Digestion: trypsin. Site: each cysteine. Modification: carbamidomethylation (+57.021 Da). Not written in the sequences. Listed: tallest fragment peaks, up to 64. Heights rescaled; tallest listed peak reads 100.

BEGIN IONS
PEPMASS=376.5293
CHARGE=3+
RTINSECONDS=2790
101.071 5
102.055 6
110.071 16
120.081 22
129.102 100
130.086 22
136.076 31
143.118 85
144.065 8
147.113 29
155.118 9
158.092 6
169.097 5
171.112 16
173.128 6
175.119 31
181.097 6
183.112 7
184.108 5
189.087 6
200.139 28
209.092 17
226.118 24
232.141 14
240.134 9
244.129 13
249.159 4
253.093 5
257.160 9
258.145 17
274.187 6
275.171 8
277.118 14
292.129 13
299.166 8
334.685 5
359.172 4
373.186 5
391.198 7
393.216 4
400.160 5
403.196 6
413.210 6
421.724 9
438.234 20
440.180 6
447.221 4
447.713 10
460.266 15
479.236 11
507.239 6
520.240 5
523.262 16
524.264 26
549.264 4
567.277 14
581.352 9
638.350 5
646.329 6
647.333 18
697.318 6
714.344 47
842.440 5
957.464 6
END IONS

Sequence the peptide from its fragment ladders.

For precursor m/z 376.5293 and charge 3+: neutral mass 1126.566 Da.

The y ions, taken from the C-terminus, build up from water plus a proton (19.018):
y1 147.113: +128.095 = K
y2 275.171: +128.058 = Q
y3 438.234: +163.063 = Y
y4 567.277: +129.043 = E
y5 714.344: +147.067 = F
y6 842.440: +128.096 = K
y7 957.464: +115.024 = D
What remains between the final y ion and the whole peptide (MH+)? 170.11 = a gap that could be A + V, or G + L/I

From these steps alone: [170.11 Da]DKFEYQK.

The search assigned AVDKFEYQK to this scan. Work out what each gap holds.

AV accounts for the 170.11 gap (calc. 170.106).
The peptide's calculated mass is 1126.566 Da.

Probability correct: 0.99
Peak identities: 101.071 (Q immonium), 102.055 (E immonium), 120.081 (F immonium), 129.102 (y1-H2O), 130.086 (y1-NH3), 136.076 (Y immonium), 143.118 (a2), 147.113 (y1), 171.112 (b2), 257.160 (y2-H2O), 258.145 (a3), 275.171 (y2), 391.198 (int(DKF)), 413.210 (y6-NH3²⁺), 421.724 (y6²⁺), 438.234 (y3), 440.180 (int(FEY)), 479.236 (y7²⁺), 520.240 (int(DKFE)), 549.264 (y4-H2O), 567.277 (y4), 697.318 (y5-NH3), 714.344 (y5), 842.440 (y6), 957.464 (y7)